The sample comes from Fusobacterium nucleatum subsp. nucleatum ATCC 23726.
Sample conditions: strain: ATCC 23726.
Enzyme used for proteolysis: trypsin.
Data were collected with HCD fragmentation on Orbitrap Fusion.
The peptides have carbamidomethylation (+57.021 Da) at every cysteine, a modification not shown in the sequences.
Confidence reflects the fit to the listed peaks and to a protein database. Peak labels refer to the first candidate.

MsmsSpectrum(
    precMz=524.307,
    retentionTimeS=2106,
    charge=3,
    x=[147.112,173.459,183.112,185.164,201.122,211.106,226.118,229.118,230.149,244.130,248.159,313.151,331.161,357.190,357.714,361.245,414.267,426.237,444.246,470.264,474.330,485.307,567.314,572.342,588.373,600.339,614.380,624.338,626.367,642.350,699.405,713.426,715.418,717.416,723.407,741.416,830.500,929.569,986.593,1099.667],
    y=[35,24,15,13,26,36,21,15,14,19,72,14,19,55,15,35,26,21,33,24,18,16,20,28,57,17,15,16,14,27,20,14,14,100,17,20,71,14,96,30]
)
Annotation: y1 (147.112), a2 (201.122), b2-H2O (211.106), b2 (229.118), y2-H2O (230.149), internal DK (244.130), y2 (248.159), internal SDK-H2O (313.151), internal SDK (331.161), y3 (361.245), internal SDKI (444.246), internal IENL (470.264), y4 (474.330), b5-H2O (567.314), y5 (588.373), y11++ (614.380), b6-H2O (624.338), b6 (642.350), y6-H2O (699.405), a7 (713.426), y13++ (715.418), y6 (717.416), b7-H2O (723.407), b7 (741.416), y7 (830.500), y8 (929.569), y9 (986.593), y10 (1099.667)
Interpretation: (ac)-VSDKIGVIENLLTK
Chance of being right: 90%
Other candidates: nothing close
Chemical formula: C70H123N17O23
Calculated monoisotopic mass: 1569.8978 Da
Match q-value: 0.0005
Measured neutral mass: 1569.899 Da